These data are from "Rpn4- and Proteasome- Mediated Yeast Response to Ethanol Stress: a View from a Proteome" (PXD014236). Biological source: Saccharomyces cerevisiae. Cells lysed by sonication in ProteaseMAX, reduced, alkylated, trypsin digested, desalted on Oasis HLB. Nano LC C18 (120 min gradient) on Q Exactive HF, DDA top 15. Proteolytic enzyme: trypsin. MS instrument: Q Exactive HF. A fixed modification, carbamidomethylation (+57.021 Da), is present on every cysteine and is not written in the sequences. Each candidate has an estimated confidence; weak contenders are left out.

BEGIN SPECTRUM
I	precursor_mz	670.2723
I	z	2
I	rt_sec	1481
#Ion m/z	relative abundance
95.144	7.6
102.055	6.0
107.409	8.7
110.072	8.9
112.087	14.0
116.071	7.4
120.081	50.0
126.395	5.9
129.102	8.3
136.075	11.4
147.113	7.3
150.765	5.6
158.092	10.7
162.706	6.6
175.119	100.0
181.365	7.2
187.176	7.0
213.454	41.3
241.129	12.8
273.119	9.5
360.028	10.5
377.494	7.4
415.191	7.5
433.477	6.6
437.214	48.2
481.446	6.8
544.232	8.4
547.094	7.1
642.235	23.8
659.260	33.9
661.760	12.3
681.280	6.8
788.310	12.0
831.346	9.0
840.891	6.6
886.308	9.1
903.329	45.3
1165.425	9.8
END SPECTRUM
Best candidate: REEEDEDFDR
Match confidence: secure, 99%
Other contenders: n/a
Calculated mass: 1338.5324 Da
Mass error: -1.8 ppm
Protein: Protein SPA2 (SPA2, P23201)
Taxon: Saccharomyces cerevisiae
Stretches of unproven order: R1-E3, F8-D9
Peak annotations: {"102.055": "imm(E)", "112.087": "imm(R-17)", "120.081": "imm(F)", "158.092": "y1-17", "175.119": "y1", "273.119": "y2-17", "415.191": "b3", "437.214": "y3", "544.232": "b4", "642.235": "b5-17", "659.260": "b5", "661.760": "parent-17^2", "681.280": "y5", "788.310": "b6", "886.308": "b7-17", "903.329": "b7", "1165.425": "b9"}